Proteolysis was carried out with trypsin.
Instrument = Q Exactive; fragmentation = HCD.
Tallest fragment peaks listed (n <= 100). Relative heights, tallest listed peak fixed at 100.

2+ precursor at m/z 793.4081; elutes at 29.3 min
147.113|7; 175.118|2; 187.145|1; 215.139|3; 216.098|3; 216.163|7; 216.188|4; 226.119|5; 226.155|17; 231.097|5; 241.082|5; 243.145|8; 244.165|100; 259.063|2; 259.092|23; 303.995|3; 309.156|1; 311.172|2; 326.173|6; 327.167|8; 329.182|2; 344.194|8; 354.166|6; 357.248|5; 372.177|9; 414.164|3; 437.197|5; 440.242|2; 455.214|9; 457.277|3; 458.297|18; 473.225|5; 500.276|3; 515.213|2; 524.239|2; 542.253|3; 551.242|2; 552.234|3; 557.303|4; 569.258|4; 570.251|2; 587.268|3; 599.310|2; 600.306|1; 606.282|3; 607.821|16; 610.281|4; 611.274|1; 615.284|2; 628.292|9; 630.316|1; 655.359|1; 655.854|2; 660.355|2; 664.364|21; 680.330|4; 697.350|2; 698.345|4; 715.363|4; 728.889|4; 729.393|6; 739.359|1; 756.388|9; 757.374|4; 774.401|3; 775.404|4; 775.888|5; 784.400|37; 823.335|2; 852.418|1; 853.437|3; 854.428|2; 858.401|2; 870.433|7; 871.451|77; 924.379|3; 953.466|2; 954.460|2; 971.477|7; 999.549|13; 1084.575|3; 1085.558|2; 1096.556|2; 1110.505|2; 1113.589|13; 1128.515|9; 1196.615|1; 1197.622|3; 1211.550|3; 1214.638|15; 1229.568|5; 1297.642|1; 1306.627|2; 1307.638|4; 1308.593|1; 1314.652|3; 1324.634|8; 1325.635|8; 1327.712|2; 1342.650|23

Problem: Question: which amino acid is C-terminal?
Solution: That is lysine (K).

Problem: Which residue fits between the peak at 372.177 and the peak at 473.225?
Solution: Taking the difference yields 101.048, in agreement with threonine (T), residue mass 101.048.

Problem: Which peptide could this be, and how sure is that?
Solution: EEITNKPNSDTLPK (99%)

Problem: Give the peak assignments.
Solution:
147.113: y1
187.145: internal IT-CO
215.139: internal IT
216.098: internal TN
226.155: y2-H2O
231.097: a2
241.082: b2-H2O
243.145: internal NK
244.165: y2
259.092: b2
311.172: internal ITN-H2O
329.182: internal ITN
344.194: internal TNK
354.166: b3-H2O
357.248: y3
372.177: b3
414.164: internal PNSD
455.214: b4-H2O
457.277: internal ITNK
458.297: y4
473.225: b4
500.276: y9^2+
515.213: internal PNSDT
557.303: y10^2+
569.258: b5-H2O
587.268: b5
599.310: y11-NH3^2+
606.282: b11-H2O^2+
607.821: y11^2+
615.284: b11^2+
628.292: internal PNSDTL
655.359: y12-H2O^2+
655.854: y12-NH3^2+
660.355: y6
664.364: y12^2+
697.350: b6-H2O
715.363: b6
728.889: y13^2+
729.393: y13^2+ 13C
756.388: y7-H2O
757.374: y7-NH3
774.401: y7
784.400: precursor-H2O^2+
853.437: y8-H2O
854.428: y8-NH3
871.451: y8
999.549: y9
1096.556: y10-NH3
1110.505: b10-H2O
1113.589: y10
1128.515: b10
1211.550: b11-H2O
1214.638: y11
1229.568: b11
1314.652: a12
1324.634: b12-H2O
1325.635: b12-H2O 13C
1327.712: y12
1342.650: b12

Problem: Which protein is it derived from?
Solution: Family with sequence similarity 114 member A1 (FAM114A1, A0A3Q1NHI6), residues 73 to 86.

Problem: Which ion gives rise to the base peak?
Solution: mz=244.165; ion=y2; description=the last 2 residues (PK), charge 1+

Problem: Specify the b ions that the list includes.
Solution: b2, b3, b4, b5, b6, b10, b11 and b12.